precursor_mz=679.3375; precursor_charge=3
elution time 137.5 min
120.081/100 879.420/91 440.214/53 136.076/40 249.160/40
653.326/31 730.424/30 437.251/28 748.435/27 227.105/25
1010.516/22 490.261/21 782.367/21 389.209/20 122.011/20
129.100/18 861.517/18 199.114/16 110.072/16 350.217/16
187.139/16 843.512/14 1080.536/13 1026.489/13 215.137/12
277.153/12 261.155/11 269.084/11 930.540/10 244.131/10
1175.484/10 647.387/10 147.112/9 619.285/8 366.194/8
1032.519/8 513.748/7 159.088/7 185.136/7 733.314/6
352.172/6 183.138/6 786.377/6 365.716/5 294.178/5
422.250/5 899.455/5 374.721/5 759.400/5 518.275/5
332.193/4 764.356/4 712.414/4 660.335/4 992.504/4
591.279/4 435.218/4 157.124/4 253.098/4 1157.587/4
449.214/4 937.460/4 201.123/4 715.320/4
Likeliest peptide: IVHSPLTIC(mmts)FPEYTGANK (99%)
Mods: methylthio (MMTS) blocking on C9
Formula: C92H142N22O26S2
Calculated monoisotopic mass: 2034.9907 Da
Precursor error: -0.0 ppm
Share of listed intensity explained: 68%
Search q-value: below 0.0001
Source protein: Guanine nucleotide-binding protein G(i) subunit alpha-2 (GNAI2, P50147)
Protein positions: 279-296
Neutral mass: 2034.991 Da
Residues the ladder does not order: I1-H3, P5-L6, T14-G15
Explained peaks:
147.112  y1 +K
261.155  y2 +N
332.193  y3 +A
490.261  y5 +TG
653.326  y6 +Y
782.367  y7 +E
879.420  y8 +P
440.214  y8++
1026.489  y9 +F
513.748  y9++
1175.484  y10 +C(mmts)
350.217  b3 +IVH
437.251  b4 +S
647.387  b6 +PL
748.435  b7 +T
374.721  b7++
861.517  b8 +I
1010.516  b9 +C(mmts)
1157.587  b10 +F
129.100  y1-H2O
244.131  y2-NH3
764.356  y7-H2O
730.424  b7-H2O
365.716  b7-H2O++
843.512  b8-H2O
992.504  b9-H2O
215.137  int. LT
110.072  imm H
120.081  imm F
136.076  imm Y

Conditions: The sample was prepared from Gallus gallus. Sample conditions: strain: specific-pathogen-free White Leghorn; material: spleen; time: 4 days post-infection. The protease here was trypsin. Instrument = Q Exactive.